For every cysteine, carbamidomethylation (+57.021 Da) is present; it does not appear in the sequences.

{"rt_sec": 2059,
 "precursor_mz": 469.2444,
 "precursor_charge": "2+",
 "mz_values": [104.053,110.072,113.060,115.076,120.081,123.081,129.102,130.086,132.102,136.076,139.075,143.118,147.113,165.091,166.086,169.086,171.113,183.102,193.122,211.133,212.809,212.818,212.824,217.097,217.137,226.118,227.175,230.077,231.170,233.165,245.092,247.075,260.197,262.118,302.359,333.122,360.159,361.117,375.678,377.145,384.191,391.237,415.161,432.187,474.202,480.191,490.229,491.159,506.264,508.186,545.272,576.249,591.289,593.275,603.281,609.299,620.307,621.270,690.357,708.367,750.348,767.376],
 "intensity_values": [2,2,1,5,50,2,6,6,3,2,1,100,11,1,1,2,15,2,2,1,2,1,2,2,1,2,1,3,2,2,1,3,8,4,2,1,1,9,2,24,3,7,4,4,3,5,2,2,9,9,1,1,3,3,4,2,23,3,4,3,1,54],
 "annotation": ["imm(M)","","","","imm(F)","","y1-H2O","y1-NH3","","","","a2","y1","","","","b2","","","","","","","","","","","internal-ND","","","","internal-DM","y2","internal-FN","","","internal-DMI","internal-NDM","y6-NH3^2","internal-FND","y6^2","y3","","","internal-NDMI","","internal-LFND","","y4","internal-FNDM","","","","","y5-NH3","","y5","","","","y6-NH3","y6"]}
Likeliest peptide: GLFNDMIK (confidence 99%)
Modified residues: none; Formula: C42H68N10O12S; Calculated mass: 936.4739 Da; Bonds covered: 6 of 7; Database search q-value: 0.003; Protein match: Small ribosomal subunit protein uS2 (rpsB, Q5ZUS8); Protein positions: 124-131; Protein's organism: Legionella pneumophila

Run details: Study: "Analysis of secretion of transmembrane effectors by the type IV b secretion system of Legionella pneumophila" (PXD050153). Organism(s): Legionella pneumophila. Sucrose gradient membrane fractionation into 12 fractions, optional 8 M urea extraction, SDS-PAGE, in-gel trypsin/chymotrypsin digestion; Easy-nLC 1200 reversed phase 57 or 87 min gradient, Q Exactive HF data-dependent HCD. enzyme=trypsin. Fragmented by HCD.